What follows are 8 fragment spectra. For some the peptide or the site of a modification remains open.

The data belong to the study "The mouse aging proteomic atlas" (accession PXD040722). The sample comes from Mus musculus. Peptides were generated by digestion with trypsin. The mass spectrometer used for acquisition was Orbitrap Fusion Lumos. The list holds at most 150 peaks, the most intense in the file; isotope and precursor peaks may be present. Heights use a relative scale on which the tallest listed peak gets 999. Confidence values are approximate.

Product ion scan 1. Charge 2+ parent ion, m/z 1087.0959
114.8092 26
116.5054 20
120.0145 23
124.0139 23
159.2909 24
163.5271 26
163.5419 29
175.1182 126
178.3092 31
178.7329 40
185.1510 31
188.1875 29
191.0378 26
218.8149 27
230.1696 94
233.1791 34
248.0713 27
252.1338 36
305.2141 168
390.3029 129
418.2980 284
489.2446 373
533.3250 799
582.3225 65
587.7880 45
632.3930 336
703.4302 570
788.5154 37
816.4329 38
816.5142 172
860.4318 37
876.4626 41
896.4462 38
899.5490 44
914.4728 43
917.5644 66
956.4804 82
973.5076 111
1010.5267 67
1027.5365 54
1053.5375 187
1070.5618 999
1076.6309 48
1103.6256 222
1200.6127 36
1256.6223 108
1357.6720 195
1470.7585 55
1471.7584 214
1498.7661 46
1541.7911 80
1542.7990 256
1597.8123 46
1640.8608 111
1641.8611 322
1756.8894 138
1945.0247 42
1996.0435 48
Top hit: (+304.21)-LDVAITGEPPPTATW(+31.99)LR (medium, 80%)
What each peak is: 175.1182 y1, 876.4626 y7, 973.5076 y8, 1070.5618 y9, 1256.6223 y11, 1357.6720 y12, 1470.7585 y13, 1541.7911 y14, 1640.8608 y15, 418.2980 b1, 533.3250 b2, 632.3930 b3, 703.4302 b4, 816.5142 b5, 917.5644 b6, 1103.6256 b8, 489.2446 y3-NH3, 956.4804 y8-NH3, 1053.5375 y9-NH3, 899.5490 b6-H2O, 390.3029 a1, 788.5154 a5, 305.2141 tag ion

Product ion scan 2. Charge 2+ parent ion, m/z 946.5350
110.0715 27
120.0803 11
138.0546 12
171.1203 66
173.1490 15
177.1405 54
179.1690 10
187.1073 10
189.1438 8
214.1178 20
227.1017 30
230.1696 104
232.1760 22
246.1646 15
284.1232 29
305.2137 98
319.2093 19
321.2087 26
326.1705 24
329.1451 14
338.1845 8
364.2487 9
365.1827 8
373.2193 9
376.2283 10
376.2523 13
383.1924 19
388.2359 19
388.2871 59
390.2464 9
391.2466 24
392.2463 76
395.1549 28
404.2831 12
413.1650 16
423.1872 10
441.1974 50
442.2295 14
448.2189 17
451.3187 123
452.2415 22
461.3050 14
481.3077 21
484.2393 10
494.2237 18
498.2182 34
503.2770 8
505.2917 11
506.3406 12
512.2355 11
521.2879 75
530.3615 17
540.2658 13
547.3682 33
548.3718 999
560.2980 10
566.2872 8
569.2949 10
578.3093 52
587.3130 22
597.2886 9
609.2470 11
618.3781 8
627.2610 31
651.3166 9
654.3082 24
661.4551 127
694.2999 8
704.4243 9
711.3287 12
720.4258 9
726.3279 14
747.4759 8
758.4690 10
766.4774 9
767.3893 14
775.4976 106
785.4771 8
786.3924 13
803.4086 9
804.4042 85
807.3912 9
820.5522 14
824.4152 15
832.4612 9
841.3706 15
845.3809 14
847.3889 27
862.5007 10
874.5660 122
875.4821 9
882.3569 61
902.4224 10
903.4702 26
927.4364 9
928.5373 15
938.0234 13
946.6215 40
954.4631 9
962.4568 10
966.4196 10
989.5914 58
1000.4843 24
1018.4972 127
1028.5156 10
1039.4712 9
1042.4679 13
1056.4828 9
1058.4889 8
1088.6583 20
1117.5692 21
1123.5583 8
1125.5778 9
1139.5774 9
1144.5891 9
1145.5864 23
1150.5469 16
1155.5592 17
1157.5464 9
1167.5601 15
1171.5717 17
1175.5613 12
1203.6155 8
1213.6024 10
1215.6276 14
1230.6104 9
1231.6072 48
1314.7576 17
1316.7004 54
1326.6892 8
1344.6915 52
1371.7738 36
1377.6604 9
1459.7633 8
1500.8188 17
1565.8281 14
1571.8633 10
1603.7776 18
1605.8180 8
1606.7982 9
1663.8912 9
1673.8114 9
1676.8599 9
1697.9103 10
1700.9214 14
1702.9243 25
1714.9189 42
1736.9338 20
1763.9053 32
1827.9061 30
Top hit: no reliable match

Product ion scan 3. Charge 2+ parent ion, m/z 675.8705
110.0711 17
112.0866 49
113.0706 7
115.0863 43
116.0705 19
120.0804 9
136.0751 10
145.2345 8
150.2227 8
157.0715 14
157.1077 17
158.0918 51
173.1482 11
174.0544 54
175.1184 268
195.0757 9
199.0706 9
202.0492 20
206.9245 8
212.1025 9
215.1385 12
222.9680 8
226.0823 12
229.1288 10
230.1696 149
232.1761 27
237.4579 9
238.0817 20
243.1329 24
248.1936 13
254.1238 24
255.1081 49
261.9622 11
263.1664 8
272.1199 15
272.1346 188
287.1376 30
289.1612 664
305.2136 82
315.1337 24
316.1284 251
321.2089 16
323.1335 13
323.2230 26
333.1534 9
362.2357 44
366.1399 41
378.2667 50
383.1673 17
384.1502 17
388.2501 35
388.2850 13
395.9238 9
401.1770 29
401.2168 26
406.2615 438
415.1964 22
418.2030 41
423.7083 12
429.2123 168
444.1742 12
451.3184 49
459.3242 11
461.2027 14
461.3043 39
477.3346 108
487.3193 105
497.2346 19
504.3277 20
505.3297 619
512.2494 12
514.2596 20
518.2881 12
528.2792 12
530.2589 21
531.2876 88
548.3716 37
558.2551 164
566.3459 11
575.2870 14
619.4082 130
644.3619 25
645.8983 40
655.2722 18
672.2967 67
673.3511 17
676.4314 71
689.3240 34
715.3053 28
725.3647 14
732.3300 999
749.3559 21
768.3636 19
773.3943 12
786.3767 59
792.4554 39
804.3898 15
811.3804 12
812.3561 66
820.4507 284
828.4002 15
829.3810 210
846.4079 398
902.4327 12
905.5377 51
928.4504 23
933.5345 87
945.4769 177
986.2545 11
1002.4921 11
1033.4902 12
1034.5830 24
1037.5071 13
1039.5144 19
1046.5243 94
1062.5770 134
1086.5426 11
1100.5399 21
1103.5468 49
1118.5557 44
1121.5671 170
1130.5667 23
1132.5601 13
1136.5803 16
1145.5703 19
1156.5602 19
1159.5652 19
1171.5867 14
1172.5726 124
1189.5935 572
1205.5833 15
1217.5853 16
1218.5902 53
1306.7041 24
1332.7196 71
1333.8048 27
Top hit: (+304.21)-TVPW(+31.99)LENR (fairly high, 90%)
Modifications: a TMTpro tag on the N-terminus and dioxidation on W4
Monoisotopic mass: 1349.7264 Da
What each peak is: 175.1184 y1, 289.1612 y2, 418.2030 y3, 531.2876 y4, 749.3559 y5, 846.4079 y6, 423.7083 y6 2+, 945.4769 y7, 406.2615 b1, 505.3297 b2, 820.4507 b4, 933.5345 b5, 1062.5770 b6, 157.1077 y1-H2O, 158.0918 y1-NH3, 272.1346 y2-NH3, 401.1770 y3-NH3, 514.2596 y4-NH3, 732.3300 y5-NH3, 828.4002 y6-H2O, 829.3810 y6-NH3, 415.1964 y6-NH3 2+, 928.4504 y7-NH3, 487.3193 b2-H2O, 378.2667 a1, 477.3346 a2, 792.4554 a4, 905.5377 a5, 1034.5830 a6, 215.1385 int. LE-CO, 243.1329 int. LE, 316.1284 int. PW(+31.99), 429.2123 int. PW(+31.99)L, 461.2027 int. W(+31.99)LE, 528.2792 int. VPW(+31.99)L, 558.2551 int. PW(+31.99)LE, 672.2967 int. PW(+31.99)LEN, 112.0866 immonium R-NH3, 305.2136 tag ion

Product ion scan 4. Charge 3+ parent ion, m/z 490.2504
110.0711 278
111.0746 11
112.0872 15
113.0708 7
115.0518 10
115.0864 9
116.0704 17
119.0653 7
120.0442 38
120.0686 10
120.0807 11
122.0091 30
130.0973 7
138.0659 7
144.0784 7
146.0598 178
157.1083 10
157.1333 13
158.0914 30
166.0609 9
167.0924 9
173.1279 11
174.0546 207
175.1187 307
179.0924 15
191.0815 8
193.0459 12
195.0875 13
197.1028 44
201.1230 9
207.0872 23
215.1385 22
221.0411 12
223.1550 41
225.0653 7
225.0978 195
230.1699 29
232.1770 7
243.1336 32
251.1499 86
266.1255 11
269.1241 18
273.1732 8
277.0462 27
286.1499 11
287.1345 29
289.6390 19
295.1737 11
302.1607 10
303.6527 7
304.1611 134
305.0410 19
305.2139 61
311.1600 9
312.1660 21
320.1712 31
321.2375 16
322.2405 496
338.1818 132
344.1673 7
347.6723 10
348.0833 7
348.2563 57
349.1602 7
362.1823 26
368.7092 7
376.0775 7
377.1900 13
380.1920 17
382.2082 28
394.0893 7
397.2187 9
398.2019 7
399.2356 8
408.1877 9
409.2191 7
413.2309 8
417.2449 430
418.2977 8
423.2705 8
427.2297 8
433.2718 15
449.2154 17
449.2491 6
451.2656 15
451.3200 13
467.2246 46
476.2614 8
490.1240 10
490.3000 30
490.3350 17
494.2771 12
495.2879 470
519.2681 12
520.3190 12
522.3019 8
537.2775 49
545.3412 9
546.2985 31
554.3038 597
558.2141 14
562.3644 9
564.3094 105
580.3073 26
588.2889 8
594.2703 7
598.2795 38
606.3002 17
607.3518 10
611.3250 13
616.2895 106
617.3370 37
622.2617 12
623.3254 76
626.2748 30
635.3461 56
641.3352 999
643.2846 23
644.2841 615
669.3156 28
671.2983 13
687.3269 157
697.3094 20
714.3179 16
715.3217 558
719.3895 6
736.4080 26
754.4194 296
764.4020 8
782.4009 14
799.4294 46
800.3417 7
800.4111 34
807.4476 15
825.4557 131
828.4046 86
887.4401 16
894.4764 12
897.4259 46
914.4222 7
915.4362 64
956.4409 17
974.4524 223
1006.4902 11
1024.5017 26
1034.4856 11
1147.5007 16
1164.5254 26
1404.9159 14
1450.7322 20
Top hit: [+304.2071]-W[+3.9949]C[+45.9877]ALSHLER (low, 40%)
What each peak is: 175.1187 y1, 304.1611 y2, 417.2449 y3, 554.3038 y4, 641.3352 y5, 754.4194 y6, 825.4557 y7, 413.2309 y7 2+, 974.4524 y8, 495.2879 b1, 644.2841 b2, 715.3217 b3, 828.4046 b4, 915.4362 b5, 157.1083 y1-H2O, 158.0914 y1-NH3, 286.1499 y2-H2O, 287.1345 y2-NH3, 399.2356 y3-H2O, 537.2775 y4-NH3, 623.3254 y5-H2O, 312.1660 y5-H2O 2+, 736.4080 y6-H2O, 368.7092 y6-H2O 2+, 807.4476 y7-H2O, 956.4409 y8-H2O, 626.2748 b2-H2O, 697.3094 b3-H2O, 897.4259 b5-H2O, 1034.4856 b6-H2O, 616.2895 a2, 687.3269 a3, 800.4111 a4, 887.4401 a5, 173.1279 int. LS-CO, 193.0459 int. C[+45.9877]A-CO, 197.1028 int. SH-CO, 201.1230 int. LS, 207.0872 int. SH-H2O, 215.1385 int. LE-CO, 221.0411 int. C[+45.9877]A, 223.1550 int. HL-CO, 225.0978 int. SH, 243.1336 int. LE, 251.1499 int. HL, 320.1712 int. LSH-H2O, 338.1818 int. LSH, 362.1823 int. HLE-H2O, 380.1920 int. HLE, 409.2191 int. ALSH, 451.2656 int. LSHL, 467.2246 int. SHLE, 110.0711 immonium H, 112.0872 immonium R-NH3, 305.2139 tag ion, 111.0746 immonium H isotope

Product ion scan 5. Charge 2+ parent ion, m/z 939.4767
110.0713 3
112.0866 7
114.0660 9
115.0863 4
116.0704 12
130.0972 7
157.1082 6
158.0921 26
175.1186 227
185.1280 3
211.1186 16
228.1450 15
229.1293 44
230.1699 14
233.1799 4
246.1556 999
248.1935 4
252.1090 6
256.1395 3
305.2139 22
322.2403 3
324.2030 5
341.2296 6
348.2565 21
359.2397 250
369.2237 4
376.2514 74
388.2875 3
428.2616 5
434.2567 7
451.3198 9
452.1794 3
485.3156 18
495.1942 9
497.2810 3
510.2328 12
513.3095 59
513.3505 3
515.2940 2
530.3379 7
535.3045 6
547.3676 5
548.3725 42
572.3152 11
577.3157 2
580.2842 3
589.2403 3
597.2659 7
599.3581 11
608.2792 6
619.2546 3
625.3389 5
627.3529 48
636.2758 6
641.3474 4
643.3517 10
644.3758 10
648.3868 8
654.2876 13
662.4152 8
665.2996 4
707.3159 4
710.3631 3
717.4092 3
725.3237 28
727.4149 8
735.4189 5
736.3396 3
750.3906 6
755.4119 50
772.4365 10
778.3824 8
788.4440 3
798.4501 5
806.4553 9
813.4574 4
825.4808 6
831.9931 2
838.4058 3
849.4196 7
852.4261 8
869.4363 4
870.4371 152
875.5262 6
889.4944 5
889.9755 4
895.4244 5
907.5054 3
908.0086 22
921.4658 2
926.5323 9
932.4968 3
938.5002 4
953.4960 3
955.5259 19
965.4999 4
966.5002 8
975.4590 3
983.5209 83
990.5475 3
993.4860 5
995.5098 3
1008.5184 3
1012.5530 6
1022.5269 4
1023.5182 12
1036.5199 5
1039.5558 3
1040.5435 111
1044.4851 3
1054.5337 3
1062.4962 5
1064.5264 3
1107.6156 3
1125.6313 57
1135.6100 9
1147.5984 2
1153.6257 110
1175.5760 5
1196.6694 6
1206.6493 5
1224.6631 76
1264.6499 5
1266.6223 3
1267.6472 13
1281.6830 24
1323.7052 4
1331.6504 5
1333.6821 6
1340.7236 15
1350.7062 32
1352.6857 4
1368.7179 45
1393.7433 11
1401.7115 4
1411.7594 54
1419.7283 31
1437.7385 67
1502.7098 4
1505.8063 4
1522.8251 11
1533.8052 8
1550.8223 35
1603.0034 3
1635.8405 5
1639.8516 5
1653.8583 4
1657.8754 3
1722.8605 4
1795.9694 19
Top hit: [+304.2071]-AHNQDLGLAGSC[+47.9847]LAR (low, 40%)
What each peak is: 175.1186 y1, 246.1556 y2, 359.2397 y3, 510.2328 y4, 597.2659 y5, 654.2876 y6, 725.3237 y7, 838.4058 y8, 895.4244 y9, 1008.5184 y10, 1502.7098 y14, 376.2514 b1, 513.3095 b2, 627.3529 b3, 755.4119 b4, 870.4371 b5, 983.5209 b6, 1040.5435 b7, 1153.6257 b8, 577.3157 b8 2+, 1224.6631 b9, 1281.6830 b10, 641.3474 b10 2+, 1368.7179 b11, 852.4261 b14 2+, 157.1082 y1-H2O, 158.0921 y1-NH3, 228.1450 y2-H2O, 229.1293 y2-NH3, 341.2296 y3-H2O, 636.2758 y6-H2O, 707.3159 y7-H2O, 966.5002 b6-NH3, 1022.5269 b7-H2O, 1023.5182 b7-NH3, 1135.6100 b8-H2O, 1206.6493 b9-H2O, 1264.6499 b10-NH3, 1350.7062 b11-H2O, 348.2565 a1, 485.3156 a2, 599.3581 a3, 727.4149 a4, 955.5259 a6, 1012.5530 a7, 1125.6313 a8, 1196.6694 a9, 1340.7236 a11, 185.1280 int. LA, 252.1090 int. HN, 495.1942 int. HNQD, 110.0713 immonium H, 112.0866 immonium R-NH3, 305.2139 tag ion

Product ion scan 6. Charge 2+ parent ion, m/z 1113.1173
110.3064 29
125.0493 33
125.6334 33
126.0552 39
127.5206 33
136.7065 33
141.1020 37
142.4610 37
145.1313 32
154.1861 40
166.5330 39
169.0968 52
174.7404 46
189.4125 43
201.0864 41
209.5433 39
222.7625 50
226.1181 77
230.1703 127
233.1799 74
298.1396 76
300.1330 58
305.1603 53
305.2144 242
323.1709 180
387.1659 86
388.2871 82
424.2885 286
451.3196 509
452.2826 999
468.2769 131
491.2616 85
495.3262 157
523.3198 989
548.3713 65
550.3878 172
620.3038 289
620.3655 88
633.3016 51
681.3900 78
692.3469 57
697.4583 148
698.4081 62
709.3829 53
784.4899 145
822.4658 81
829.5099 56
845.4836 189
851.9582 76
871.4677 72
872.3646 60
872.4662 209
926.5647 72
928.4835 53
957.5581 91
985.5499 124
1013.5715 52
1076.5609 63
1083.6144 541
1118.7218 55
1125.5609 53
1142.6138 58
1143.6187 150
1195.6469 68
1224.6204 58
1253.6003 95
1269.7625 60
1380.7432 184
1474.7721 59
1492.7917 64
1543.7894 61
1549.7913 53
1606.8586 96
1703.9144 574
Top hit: (+304.21)-FAPPQPAEPW(+15.99)SFVK(+304.21) (low, 40%); (+304.21)-FAPPQPAEP(+15.99)WSFVK(+304.21) (very low, 30%)
What each peak is (top candidate): 451.3196 y1, 550.3878 y2, 697.4583 y3, 784.4899 y4, 1083.6144 y6, 1380.7432 y9, 851.9582 y12 2+, 452.2826 b1, 523.3198 b2, 845.4836 b5, 1013.5715 b7, 1142.6138 b8, 424.2885 a1, 495.3262 a2, 141.1020 int. AP-CO, 169.0968 int. AP, 201.0864 int. AE, 226.1181 int. PQ, 298.1396 int. PAE, 300.1330 int. PW(+15.99), 323.1709 int. PPQ, 387.1659 int. PW(+15.99)S, 491.2616 int. PPQPA, 620.3038 int. PPQPAE, 633.3016 int. PW(+15.99)SFV, 305.2144 tag ion

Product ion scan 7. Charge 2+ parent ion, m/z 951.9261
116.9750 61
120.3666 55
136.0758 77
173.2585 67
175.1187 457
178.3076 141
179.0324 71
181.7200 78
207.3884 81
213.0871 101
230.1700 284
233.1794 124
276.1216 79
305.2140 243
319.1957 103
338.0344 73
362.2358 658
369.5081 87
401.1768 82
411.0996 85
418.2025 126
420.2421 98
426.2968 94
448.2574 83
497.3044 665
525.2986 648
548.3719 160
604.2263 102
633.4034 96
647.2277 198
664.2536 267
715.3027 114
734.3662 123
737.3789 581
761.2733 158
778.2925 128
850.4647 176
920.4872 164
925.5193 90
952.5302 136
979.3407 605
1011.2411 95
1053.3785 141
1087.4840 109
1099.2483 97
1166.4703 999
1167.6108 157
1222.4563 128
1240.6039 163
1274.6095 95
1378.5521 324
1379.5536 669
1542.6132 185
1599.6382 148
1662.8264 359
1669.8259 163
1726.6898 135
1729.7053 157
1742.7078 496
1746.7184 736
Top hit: [+304.2071]-GYPDIGW[+31.9898]NPC[+45.9877]GGER (low, 40%)
What each peak is: 175.1187 y1, 418.2025 y4, 664.2536 y6, 778.2925 y7, 1053.3785 y9, 1166.4703 y10, 1378.5521 y12, 362.2358 b1, 525.2986 b2, 737.3789 b4, 850.4647 b5, 401.1768 y4-NH3, 647.2277 y6-NH3, 761.2733 y7-NH3, 979.3407 y8-NH3, 497.3044 a2, 213.0871 int. PD, 715.3027 int. PDIGW[+31.9898]N, 136.0758 immonium Y, 305.2140 tag ion

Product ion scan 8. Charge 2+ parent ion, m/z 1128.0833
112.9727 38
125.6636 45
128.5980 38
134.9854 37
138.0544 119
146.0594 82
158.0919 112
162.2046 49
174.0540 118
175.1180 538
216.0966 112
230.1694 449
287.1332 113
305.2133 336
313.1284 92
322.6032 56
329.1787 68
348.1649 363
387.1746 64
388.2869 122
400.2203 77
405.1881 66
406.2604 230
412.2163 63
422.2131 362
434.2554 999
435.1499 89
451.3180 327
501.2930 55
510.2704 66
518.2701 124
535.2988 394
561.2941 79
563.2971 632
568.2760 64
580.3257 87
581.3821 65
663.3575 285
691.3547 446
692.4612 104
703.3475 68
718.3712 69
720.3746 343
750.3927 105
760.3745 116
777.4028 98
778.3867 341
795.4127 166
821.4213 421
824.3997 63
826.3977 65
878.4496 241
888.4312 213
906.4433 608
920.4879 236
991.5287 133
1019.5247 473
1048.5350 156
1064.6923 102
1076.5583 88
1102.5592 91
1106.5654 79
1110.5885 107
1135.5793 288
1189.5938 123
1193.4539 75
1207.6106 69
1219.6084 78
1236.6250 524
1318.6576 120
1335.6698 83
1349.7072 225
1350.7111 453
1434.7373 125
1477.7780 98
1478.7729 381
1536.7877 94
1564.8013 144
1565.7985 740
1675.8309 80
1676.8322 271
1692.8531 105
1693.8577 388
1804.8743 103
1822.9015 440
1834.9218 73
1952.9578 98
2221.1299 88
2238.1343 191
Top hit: (+304.21)-EEQSQITSQVTGQIGW(+3.99)R (fairly high, 90%)
Modifications: a TMTpro tag on the N-terminus and oxidation to kynurenine on W16
Monoisotopic mass: 2254.1514 Da
What each peak is: 175.1180 y1, 422.2131 y3, 535.2988 y4, 663.3575 y5, 720.3746 y6, 821.4213 y7, 920.4879 y8, 1135.5793 y10, 1236.6250 y11, 1349.7072 y12, 1477.7780 y13, 1564.8013 y14, 1692.8531 y15, 434.2554 b1, 563.2971 b2, 691.3547 b3, 778.3867 b4, 906.4433 b5, 1019.5247 b6, 1207.6106 b8, 1335.6698 b9, 1434.7373 b10, 158.0919 y1-NH3, 348.1649 y2-NH3, 405.1881 y3-NH3, 518.2701 y4-NH3, 703.3475 y6-NH3, 1219.6084 y11-NH3, 1675.8309 y15-NH3, 1804.8743 y16-NH3, 760.3745 b4-H2O, 888.4312 b5-H2O, 1102.5592 b7-H2O, 1189.5938 b8-H2O, 406.2604 a1, 750.3927 a4, 878.4496 a5, 991.5287 a6, 216.0966 int. QS, 287.1332 int. TGQ, 329.1787 int. SQI, 400.2203 int. TGQI, 305.2133 tag ion